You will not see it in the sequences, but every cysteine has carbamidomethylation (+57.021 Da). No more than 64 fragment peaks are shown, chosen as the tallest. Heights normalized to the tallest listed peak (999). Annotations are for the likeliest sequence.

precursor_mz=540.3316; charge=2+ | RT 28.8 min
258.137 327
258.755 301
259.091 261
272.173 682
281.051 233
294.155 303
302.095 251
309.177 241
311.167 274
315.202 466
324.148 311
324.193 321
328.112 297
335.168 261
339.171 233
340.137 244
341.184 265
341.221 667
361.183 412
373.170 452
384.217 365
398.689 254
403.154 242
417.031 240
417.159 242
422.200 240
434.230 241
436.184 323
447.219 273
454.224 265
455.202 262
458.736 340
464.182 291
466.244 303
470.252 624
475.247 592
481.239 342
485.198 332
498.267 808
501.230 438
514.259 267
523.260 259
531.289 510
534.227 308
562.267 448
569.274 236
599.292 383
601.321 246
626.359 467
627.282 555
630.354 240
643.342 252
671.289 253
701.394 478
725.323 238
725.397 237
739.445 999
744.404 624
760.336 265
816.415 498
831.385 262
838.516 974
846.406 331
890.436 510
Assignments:
y2 272.17
y4 498.27
y5 626.36
y6 739.45
y7 838.52
b3 341.22
y4-NH3 481.24
b3-NH3 324.19
Best hit: LQVLKPEPR
Estimated confidence: confident
Mods: none; Formula: C49H86N14O13; Theoretical neutral mass: 1078.6499 Da; Precursor error: -1.1 ppm; Intensity explained: 22%; Bond coverage: 5 of 8; Neutral mass: 1078.649 Da; Cleavage: one end was not made by the enzyme; Order not shown by the fragments: L1-Q2, P6-E7, P8-R9

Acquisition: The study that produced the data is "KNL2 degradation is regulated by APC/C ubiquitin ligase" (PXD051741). Sample from Arabidopsis thaliana. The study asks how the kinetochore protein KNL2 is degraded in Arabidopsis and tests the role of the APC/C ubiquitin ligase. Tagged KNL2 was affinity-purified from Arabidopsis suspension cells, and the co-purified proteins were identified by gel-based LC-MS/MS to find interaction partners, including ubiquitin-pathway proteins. Peptides were produced with trypsin as the protease. Source instrument: maXis.